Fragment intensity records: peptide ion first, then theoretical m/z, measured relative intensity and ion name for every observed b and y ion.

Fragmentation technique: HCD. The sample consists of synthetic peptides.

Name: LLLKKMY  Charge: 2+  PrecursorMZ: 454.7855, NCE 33
182.081 [70] <y1>
227.175 [71] <b2>
313.122 [18] <y2>
340.259 [4] <b3>
341.701 [21] <y5++>
364.249 [4] <b6++>
398.243 [57] <y6++>
441.217 [91] <y3>
468.354 [4] <b4>
569.312 [72] <y4>
596.449 [6] <b5>
682.396 [100] <y5>
727.490 [12] <b6>
795.480 [28] <y6>

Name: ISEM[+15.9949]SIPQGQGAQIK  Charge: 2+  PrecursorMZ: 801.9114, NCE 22
147.113 [2] <y1>
260.197 [1] <y2>
388.255 [1] <y3>
477.201 [4] <b4>
516.314 [3] <y5>
564.233 [7] <b5>
637.332 [2] <y12++>
677.317 [21] <b6>
701.394 [4] <y7>
701.853 [3] <y13++>
745.369 [1] <y14++>
926.505 [100] <y9>
1039.589 [3] <y10>
1087.509 [1] <b10>
1126.621 [4] <y11>

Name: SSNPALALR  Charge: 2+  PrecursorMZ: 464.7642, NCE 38
175.071 [7] <b2>
175.119 [17] <y1>
288.203 [8] <y2>
289.114 [2] <b3>
320.711 [18] <y6++>
359.240 [21] <y3>
472.324 [33] <y4>
543.361 [36] <y5>
640.414 [100] <y6>
754.457 [12] <y7>

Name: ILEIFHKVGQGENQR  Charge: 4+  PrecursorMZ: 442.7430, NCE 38
175.119 [40] <y1>
227.175 [17] <b2>
303.178 [25] <y2>
356.218 [12] <b3>
384.867 [10] <y10+++>
417.220 [80] <y3>
433.890 [7] <y11+++>
444.220 [1] <y8++>
471.585 [1] <y12+++>
508.268 [37] <y9++>
546.263 [16] <y4>
576.797 [50] <y10++>
603.284 [69] <y5>
650.331 [17] <y11++>
706.873 [5] <y12++>
731.343 [12] <y6>
788.365 [95] <y7>
887.433 [100] <y8>
1015.528 [55] <y9>
1152.587 [6] <y10>
1299.655 [1] <y11>

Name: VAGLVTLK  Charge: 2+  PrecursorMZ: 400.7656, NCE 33
147.113 [47] <y1>
171.113 [52] <b2>
228.134 [12] <b3>
260.197 [42] <y2>
341.218 [14] <b4>
361.245 [72] <y3>
460.313 [30] <y4>
573.397 [8] <y5>
630.419 [100] <y6>
701.456 [100] <y7>

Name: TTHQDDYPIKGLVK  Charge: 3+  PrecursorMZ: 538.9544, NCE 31
147.113 [59] <y1>
203.103 [16] <b2>
246.181 [11] <y2>
272.694 [2] <y5++>
292.127 [1] <b5++>
340.162 [18] <b3>
349.641 [10] <b6++>
359.265 [2] <y3>
377.763 [97] <y7++>
416.287 [32] <y4>
431.172 [3] <b7++>
459.295 [100] <y8++>
468.220 [10] <b4>
479.699 [7] <b8++>
516.808 [8] <y9++>
544.382 [50] <y5>
574.322 [10] <y10++>
583.247 [12] <b5>
600.288 [2] <b10++>
628.799 [15] <b11++>
638.351 [21] <y11++>
657.466 [33] <y6>
685.341 [16] <b12++>
698.274 [72] <b6>
706.880 [48] <y12++>
734.875 [5] <b13++>
754.519 [64] <y7>
757.404 [3] <y13++>
861.337 [42] <b7>
917.582 [4] <y8>
958.390 [2] <b8>
1032.609 [2] <y9>
1071.474 [10] <b9>
1147.636 [4] <y10>
1275.694 [1] <y11>

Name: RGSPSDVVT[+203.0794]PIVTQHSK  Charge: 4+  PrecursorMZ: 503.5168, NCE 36
147.113 [3] <y1>
234.145 [3] <y2>
301.162 [12] <b3>
350.175 [1] <b7++>
371.204 [10] <y3>
455.261 [17] <y8++>
485.247 [6] <b5>
499.262 [2] <y4>
600.274 [100] <b6>
699.342 [48] <b7>
798.410 [11] <b8>
812.462 [9] <y7>
899.465 [2] <y15++>
909.515 [36] <y8>

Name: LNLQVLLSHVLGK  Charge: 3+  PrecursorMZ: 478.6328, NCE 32
147.113 [9] <y1>
204.134 [29] <y2>
208.647 [5] <y4++>
228.134 [100] <b2>
277.176 [3] <y5++>
317.218 [24] <y3>
320.692 [2] <y6++>
341.218 [47] <b3>
377.235 [24] <y7++>
416.287 [16] <y4>
433.777 [21] <y8++>
469.277 [2] <b4>
483.311 [28] <y9++>
547.340 [9] <y10++>
553.346 [19] <y5>
568.345 [8] <b5>
603.882 [16] <y11++>
640.378 [71] <y6>
644.393 [2] <b12++>
660.904 [12] <y12++>
681.429 [3] <b6>
753.462 [68] <y7>
866.546 [78] <y8>
965.614 [55] <y9>
1093.673 [13] <y10>

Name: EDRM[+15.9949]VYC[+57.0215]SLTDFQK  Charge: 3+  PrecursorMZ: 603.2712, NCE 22
147.113 [9] <y1>
269.137 [2] <y4++>
275.171 [2] <y2>
319.661 [4] <y5++>
324.145 [13] <b5++>
376.203 [8] <y6++>
405.676 [28] <b6++>
419.719 [5] <y7++>
422.240 [10] <y3>
485.691 [32] <b7++>
499.734 [32] <y8++>
529.208 [22] <b8++>
537.267 [22] <y4>
548.213 [2] <b4>
581.266 [11] <y9++>
585.750 [11] <b9++>
636.273 [7] <b10++>
638.314 [100] <y5>
647.282 [41] <b5>
693.787 [6] <b11++>
751.398 [44] <y6>
782.368 [5] <y12++>
810.345 [36] <b6>
838.430 [98] <y7>
839.882 [2] <y13++>
970.376 [9] <b7>
998.461 [63] <y8>
1057.408 [16] <b8>
1161.525 [10] <y9>
1170.492 [4] <b9>

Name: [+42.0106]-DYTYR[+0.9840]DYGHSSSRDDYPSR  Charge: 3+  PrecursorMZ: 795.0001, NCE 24
321.108 [15] <b2>
422.156 [40] <b3>
522.267 [33] <y4>
585.263 [37] <y10++>
653.792 [12] <y11++>
682.303 [42] <y12++>
763.835 [53] <y13++>
821.348 [100] <y14++>
899.891 [68] <y15++>
931.367 [14] <b15++>
981.422 [51] <y16++>
1031.946 [13] <y17++>

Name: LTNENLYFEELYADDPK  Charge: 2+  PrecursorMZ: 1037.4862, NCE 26
147.113 [3] <y1>
215.139 [8] <b2>
244.166 [56] <y2>
329.182 [7] <b3>
359.193 [13] <y3>
458.225 [18] <b4>
474.219 [13] <y4>
545.257 [36] <y5>
572.267 [28] <b5>
685.352 [41] <b6>
708.320 [32] <y6>
821.404 [19] <y7>
848.415 [18] <b7>
930.420 [8] <y15++>
950.447 [25] <y8>
980.944 [3] <y16++>
995.483 [7] <b8>
1079.489 [45] <y9>
1124.526 [6] <b9>
1226.558 [98] <y10>
1253.568 [6] <b10>
1366.652 [5] <b11>
1389.621 [100] <y11>
1502.705 [18] <y12>
1616.748 [15] <y13>

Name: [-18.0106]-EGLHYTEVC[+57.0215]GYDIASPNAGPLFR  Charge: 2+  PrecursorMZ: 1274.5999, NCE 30
175.119 [19] <y1>
322.187 [7] <y2>
419.204 [100] <b4>
532.324 [13] <y4>
582.267 [60] <b5>
589.346 [26] <y5>
660.383 [12] <y6>
683.315 [36] <b6>
774.426 [4] <y7>
812.357 [69] <b7>
871.478 [83] <y8>
911.426 [70] <b8>
958.510 [55] <y9>
1029.548 [56] <y10>
1071.456 [30] <b9>
1128.478 [12] <b10>
1134.031 [30] <y20++>
1142.632 [51] <y11>
1190.573 [3] <y21++>
1257.659 [38] <y12>
1291.541 [22] <b11>
1406.568 [40] <b12>
1420.722 [12] <y13>
1477.743 [38] <y14>
1519.652 [24] <b13>
1590.689 [24] <b14>
1637.774 [61] <y15>
1677.721 [15] <b15>
1736.842 [28] <y16>
1865.885 [14] <y17>
1959.854 [4] <b18>
1966.933 [28] <y18>

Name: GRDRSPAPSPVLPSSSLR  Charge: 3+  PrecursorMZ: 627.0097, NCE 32
175.119 [40] <y1>
462.736 [20] <b9++>
560.797 [20] <b11++>
617.339 [100] <b12++>
646.352 [100] <y6>
759.436 [20] <y7>
796.413 [20] <b16++>
955.557 [20] <y9>

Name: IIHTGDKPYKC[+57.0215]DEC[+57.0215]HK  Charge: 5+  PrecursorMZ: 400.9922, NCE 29
147.113 [29] <y1>
182.621 [3] <b3++>
222.605 [6] <y3++>
227.175 [4] <b2>
284.172 [16] <y2>
287.126 [8] <y4++>
364.234 [6] <b3>
412.843 [50] <y9+++>
424.655 [13] <y6++>
444.202 [25] <y3>
455.541 [10] <y10+++>
488.702 [18] <y7++>
493.883 [4] <y11+++>
512.891 [18] <y12+++>
546.573 [67] <y13+++>
570.234 [36] <y8++>
573.245 [19] <y4>
592.259 [55] <y14+++>
618.760 [100] <y9++>
682.808 [13] <y10++>
688.272 [16] <y5>
740.321 [6] <y11++>
768.832 [19] <y12++>
819.356 [9] <y13++>
848.303 [33] <y6>
976.398 [9] <y7>
1139.461 [4] <y8>
1236.514 [7] <y9>